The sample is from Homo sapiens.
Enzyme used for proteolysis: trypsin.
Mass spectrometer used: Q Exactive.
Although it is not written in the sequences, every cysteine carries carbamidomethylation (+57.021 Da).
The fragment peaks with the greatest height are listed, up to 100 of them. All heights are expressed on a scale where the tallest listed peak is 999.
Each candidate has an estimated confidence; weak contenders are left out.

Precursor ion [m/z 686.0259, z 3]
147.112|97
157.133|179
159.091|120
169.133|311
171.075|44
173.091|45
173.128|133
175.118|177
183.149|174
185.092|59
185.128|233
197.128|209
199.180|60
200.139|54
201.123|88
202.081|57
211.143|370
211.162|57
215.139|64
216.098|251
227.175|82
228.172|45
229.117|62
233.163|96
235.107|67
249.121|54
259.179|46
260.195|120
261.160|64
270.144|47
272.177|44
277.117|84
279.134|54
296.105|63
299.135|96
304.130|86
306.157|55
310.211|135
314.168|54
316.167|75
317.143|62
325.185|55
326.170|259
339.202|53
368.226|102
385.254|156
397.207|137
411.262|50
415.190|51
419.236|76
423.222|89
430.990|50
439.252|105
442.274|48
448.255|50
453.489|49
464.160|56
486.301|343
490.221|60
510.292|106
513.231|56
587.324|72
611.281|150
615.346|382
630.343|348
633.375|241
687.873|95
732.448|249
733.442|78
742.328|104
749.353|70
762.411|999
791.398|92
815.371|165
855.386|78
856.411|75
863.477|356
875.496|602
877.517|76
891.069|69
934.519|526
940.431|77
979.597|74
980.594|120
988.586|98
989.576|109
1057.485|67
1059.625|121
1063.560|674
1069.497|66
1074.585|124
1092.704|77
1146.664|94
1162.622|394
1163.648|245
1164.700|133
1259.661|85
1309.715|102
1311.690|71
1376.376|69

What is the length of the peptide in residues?
18 residues.

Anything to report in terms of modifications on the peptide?
Modifications to report: none.

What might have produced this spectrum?
- ALMTAVCYSAIIFETPLR [near certain, 99%]

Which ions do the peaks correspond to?
175.118 -> y_1+, 385.254 -> y_3+, 486.301 -> y_4+, 615.346 -> y_5+, 762.411 -> y_6+, 875.496 -> y_7+, 988.586 -> y_8+, 1059.625 -> y_9+, 1146.664 -> y_10+, 1309.715 -> y_11+, 185.128 -> b_2+, 316.167 -> b_3+, 587.324 -> b_6+, 368.226 -> y_3-NH3+, 157.133 -> a_2+, 304.130 -> int MTA

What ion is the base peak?
Ion y_6+ is the peak at m/z 762.411: the last 6 residues (FETPLR), charge 1+.

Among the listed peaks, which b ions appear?
b2, b3 and b6.

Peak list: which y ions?
y1, y3, y4, y5, y6, y7, y8, y9, y10 and y11.

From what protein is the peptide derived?
Eukaryotic translation initiation factor 4 gamma 1 (EIF4G1, Q04637), residues 1481 to 1498.